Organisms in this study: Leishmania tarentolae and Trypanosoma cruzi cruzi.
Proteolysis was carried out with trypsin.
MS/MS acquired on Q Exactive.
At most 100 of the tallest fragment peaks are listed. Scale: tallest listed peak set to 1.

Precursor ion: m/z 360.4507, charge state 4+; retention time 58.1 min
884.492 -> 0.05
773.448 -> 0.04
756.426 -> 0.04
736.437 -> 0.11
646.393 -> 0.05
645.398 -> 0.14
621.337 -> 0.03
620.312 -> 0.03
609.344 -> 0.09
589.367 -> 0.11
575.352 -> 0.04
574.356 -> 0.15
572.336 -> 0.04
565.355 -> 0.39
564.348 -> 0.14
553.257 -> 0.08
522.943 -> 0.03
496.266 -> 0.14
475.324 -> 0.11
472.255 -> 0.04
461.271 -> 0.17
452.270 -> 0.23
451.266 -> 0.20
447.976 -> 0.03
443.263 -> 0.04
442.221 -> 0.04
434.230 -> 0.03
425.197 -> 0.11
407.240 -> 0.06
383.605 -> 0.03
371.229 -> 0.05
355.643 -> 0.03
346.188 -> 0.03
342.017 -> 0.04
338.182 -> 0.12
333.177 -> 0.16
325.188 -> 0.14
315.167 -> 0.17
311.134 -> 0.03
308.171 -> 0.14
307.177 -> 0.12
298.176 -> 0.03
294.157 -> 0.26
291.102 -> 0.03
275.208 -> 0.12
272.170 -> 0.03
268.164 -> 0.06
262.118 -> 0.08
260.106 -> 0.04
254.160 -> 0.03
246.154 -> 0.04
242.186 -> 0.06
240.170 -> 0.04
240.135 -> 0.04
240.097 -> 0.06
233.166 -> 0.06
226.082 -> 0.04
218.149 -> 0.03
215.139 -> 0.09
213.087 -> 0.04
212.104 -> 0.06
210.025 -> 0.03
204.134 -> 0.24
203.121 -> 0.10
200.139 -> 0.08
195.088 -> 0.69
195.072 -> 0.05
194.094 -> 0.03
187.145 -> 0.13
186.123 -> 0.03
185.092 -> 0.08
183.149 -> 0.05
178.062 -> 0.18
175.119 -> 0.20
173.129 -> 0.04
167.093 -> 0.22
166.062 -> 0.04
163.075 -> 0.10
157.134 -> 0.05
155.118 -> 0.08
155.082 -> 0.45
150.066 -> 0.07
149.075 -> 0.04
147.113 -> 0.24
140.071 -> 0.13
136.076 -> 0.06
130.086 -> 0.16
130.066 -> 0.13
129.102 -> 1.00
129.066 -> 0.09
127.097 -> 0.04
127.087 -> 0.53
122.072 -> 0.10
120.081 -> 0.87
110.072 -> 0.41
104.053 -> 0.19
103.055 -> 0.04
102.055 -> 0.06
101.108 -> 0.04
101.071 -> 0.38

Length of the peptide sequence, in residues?
Length: 13 residues.

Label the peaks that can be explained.
y1 +K	147.113
y2 +G	204.134
y3 +E	333.177
y3^2	167.093
y4 +K	461.271
y5 +L	574.356
y6 +A	645.398
y7 +Q	773.448
b3 +LGH	308.171
b4 +V	407.240
y1-H2O	129.102
y1-NH3	130.086
y2-H2O	186.123
y3-H2O	315.167
y4-H2O	443.263
y7-NH3	756.426
y8-NH3	884.492
int GHV	294.157
int LKE	371.229
int GHVM	425.197
immonium Q	101.071
immonium K	101.108
immonium E	102.055
immonium M	104.053
immonium H	110.072

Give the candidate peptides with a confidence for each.
1) LGHVMQQALKEGK | confident

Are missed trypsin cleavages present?
Count: 1. Location: after K10.

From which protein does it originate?
Uncharacterized protein (LtaPh_1507700, A0A640KDV4, Leishmania tarentolae), residues 353 to 365.

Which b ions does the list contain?
b3 and b4.

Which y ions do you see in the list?
y1, y2, y3, y4, y5, y6 and y7.